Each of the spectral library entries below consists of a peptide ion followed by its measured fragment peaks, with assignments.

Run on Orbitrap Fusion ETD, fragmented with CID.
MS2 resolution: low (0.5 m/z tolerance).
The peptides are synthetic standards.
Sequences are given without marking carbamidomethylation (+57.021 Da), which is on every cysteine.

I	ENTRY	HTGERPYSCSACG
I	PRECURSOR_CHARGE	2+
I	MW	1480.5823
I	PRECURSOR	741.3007
# ProductMz I label
732.57 100 parent-H2O++
703.95 24 b12++
1243.45 13 y11
723.36 12
694.97 10 b12-H2O++
614.91 8 b11-H2O++
1244.44 7 y11 isotope
689.98 7
1246.50 6 b11
623.69 6
710.18 5
901.27 5 y8
581.25 4 b5
1344.52 4 y12
1247.60 4 b11 isotope
695.99 4
624.29 3
1057.41 3 y9
672.84 3 y12++
710.96 3
687.33 3
658.53 3
702.06 3
588.49 3
841.40 3 b7
239.12 3 b2
714.60 3
713.38 3
632.52 3
1345.49 2 y12 isotope
733.92 2
236.10 2 y2
1354.53 2
719.42 2
724.35 2
910.50 2
681.33 2
579.30 2
680.65 2
1355.53 2
425.22 2
1058.47 2 y9 isotope
692.59 2
997.46 1
708.96 1
701.15 1
609.79 1
720.30 1
1109.50 1
649.23 1
641.17 1
902.31 1 y8 isotope
686.54 1
563.37 1
705.01 1
605.76 1
600.97 1
615.85 1
407.20 1
697.21 1
683.60 1
842.38 1 b7 isotope
650.02 1
544.61 1
//
Chance of being right: 99%

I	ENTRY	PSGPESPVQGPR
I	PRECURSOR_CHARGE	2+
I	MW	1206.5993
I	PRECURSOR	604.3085
# ProductMz I label
595.11 100 parent-H2O++
653.38 83 y6
595.94 73
512.46 59 y10++
586.36 54
740.41 53 y7
962.51 41
1023.47 33 y10
556.02 29 y11++
483.98 26 y9++
482.01 23
963.48 23
572.08 23
581.98 22
966.49 21 y9
654.39 21 y6 isotope
572.93 19
555.19 19 b6
329.22 17 y3
503.47 17
560.28 17
587.31 16
540.43 16
1024.46 16 y10 isotope
582.98 16
741.42 15 y7 isotope
468.23 15 b5
245.09 14
457.24 13 y4
551.65 13
537.26 13 b6-H2O
1110.51 13 y11
546.52 12
592.54 11
576.21 10
1120.51 10
589.50 10
967.44 10 y9 isotope
573.92 10
422.23 10
450.29 9
539.59 9
964.49 8
869.43 8 y8
569.01 8
458.23 8
519.09 8
585.68 8
1111.56 7 y11 isotope
542.52 7
561.35 7
564.03 7
371.23 7
597.95 7
577.27 7
954.44 7
545.49 7
590.40 7
502.17 7
559.29 7
530.44 6
525.39 6
721.39 6
538.27 6
//
Chance of being right: 99%